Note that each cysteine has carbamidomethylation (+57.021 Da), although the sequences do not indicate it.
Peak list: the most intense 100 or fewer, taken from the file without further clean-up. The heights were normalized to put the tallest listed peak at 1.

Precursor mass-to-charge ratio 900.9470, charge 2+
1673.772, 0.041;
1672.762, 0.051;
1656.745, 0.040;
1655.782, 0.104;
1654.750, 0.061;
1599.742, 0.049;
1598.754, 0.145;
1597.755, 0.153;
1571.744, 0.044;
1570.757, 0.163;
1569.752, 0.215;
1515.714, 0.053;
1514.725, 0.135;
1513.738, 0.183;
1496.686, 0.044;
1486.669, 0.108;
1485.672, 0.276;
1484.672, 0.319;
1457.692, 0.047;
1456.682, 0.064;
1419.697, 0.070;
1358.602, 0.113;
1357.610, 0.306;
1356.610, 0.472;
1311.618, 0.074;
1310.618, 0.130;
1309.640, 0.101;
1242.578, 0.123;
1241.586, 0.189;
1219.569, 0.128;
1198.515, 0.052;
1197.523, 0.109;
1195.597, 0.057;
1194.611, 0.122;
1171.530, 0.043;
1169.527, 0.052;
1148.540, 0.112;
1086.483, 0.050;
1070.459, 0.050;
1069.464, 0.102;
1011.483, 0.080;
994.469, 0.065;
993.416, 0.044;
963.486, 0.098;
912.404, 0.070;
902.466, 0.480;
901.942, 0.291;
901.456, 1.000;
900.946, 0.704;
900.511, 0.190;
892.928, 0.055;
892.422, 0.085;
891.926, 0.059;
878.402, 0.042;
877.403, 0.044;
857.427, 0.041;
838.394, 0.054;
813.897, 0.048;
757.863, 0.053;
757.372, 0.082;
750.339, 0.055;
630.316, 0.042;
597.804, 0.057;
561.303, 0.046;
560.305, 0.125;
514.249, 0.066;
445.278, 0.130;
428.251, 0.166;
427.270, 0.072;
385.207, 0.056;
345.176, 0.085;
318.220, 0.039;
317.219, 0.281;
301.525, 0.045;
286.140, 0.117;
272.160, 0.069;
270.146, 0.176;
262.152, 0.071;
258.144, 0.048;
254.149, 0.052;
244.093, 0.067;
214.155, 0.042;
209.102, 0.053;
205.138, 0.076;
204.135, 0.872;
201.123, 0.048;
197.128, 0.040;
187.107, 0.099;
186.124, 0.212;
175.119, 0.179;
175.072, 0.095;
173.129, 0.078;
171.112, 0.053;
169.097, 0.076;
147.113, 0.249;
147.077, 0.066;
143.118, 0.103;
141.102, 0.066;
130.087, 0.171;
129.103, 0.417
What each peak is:
- y1+, 147.113
- y2+, 204.135
- y3+, 317.219
- y4+, 445.278
- y5+, 560.305
- y7+, 838.394
- y10+, 1194.611
- y10++, 597.804
- y11+, 1309.640
- y13+, 1513.738
- y13++, 757.372
- y15++, 857.427
- b2+, 175.072
- b4+, 345.176
- b9+, 963.486
- b11+, 1241.586
- b12+, 1356.610
- b13+, 1484.672
- b14+, 1597.755
- b15+, 1654.750
- y1-H2O+, 129.103
- y1-NH3+, 130.087
- y2-H2O+, 186.124
- y2-NH3+, 187.107
- y4-H2O+, 427.270
- y4-NH3+, 428.251
- y13-NH3+, 1496.686
- b3-H2O+, 270.146
- a2+, 147.077
- a13+, 1456.682
- a14+, 1569.752
- prec-H2O++, 891.926
- prec-NH3++, 892.422
- prec++, 900.946
- int(IG-CO), 143.118
- int(IG), 171.112
- int(SI-CO), 173.129
- int(SI), 201.123
- int(DQ), 244.093
- int(SIG), 258.144
- y2+ M+1, 205.138
- y3+ M+1, 318.220
- y5+ M+1, 561.303
- prec-NH3++ M+1, 892.928
- prec++ M+1, 901.456
- b11+ M+1, 1242.578
- b12+ M+1, 1357.610
- b12+ M+2, 1358.602
- a13+ M+1, 1457.692
- b13+ M+1, 1485.672
- b13+ M+2, 1486.669
- a14+ M+1, 1570.757
- b14+ M+1, 1598.754
Rank 1: SSIGFDSLRYDDQIGK, probability 99%
Mods: none | Monoisotopic mass: 1799.8690 Da | Mass error: +5.8 ppm | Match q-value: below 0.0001 | Precursor neutral mass: 1799.879 Da

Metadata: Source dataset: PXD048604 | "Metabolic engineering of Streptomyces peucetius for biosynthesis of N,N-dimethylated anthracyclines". Organism: Streptomyces peucetius subsp. caesius. Digestion protease: trypsin. The instrument in this experiment was Q Exactive HF; ions were fragmented by HCD.